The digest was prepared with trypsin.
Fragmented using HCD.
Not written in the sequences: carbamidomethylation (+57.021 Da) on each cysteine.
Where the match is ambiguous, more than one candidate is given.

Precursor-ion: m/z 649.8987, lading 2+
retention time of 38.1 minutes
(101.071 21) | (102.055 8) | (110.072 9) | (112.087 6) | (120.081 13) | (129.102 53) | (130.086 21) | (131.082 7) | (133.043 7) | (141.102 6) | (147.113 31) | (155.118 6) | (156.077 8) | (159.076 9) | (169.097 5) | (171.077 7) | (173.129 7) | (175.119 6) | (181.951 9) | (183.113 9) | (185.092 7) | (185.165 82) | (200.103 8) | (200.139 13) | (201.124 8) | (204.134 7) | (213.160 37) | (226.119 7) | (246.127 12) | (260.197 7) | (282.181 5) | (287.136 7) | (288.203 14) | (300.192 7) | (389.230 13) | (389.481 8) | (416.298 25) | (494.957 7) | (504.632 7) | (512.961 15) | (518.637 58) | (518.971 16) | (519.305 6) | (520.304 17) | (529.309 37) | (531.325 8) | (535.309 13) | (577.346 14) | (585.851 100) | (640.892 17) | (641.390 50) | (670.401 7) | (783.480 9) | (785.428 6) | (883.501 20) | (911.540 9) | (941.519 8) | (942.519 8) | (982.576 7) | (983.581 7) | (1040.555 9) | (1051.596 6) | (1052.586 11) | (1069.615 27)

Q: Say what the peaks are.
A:
imm. Q	101.071
imm. R-NH3	112.087
y1-H2O	129.102
y1-NH3	130.086
y1	147.113
a2	185.165
b2	213.160
y2	260.197
b3-H2O	282.181
int(SAQ)	287.136
b3	300.192
y3	416.298
b9++	520.304
y4	531.325
y9-NH3++	535.309
prec-H2O++	640.892
prec-NH3++	641.390
y5-NH3	670.401
y6-NH3	783.480
b8	883.501
y7-NH3	911.540
y8-NH3	982.576
y8-NH3 M+1	983.581
y9-NH3	1069.615

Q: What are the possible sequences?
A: LVSAQIRDRLK
Conf.: 99%

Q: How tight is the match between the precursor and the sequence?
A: We calculate m/z 649.8988, so the error is -0.1 ppm.

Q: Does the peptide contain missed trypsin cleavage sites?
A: 2, namely after R7 and R9.